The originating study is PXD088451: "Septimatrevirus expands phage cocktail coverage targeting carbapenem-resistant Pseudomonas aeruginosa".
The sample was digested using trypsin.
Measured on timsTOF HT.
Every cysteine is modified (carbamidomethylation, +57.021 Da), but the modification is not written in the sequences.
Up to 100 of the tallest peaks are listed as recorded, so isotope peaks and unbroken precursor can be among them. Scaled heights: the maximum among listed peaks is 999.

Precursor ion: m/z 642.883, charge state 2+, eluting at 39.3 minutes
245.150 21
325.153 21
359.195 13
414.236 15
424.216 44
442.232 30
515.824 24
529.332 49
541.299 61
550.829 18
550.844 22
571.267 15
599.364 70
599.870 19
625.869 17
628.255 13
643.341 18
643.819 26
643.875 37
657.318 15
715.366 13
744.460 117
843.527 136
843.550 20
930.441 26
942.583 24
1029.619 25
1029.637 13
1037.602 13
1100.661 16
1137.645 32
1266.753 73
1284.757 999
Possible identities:
  SPASVVSKPLATK 99%
Modifications: none | Chemical formula: C57H101N15O18 | Calculated monoisotopic mass: 1283.7449 Da | Intensity explained: 80% | From protein: Tail fiber protein (A0A6M4BD05) | Position in protein: 38-50 | Order not fixed by the main ion series: S7-K8, P9-A11, T12-K13
Peak annotations:
y5 529.332
y7 744.460
y8 843.527
y9 942.583
y10 1029.637
y11 1100.661
y11^2 550.844
y12^2 599.364
b5 442.232
b6 541.299
b11 1037.602
b4-H2O 325.153
b5-H2O 424.216
a5 414.236
prec 1284.757
y12^2 13C 599.870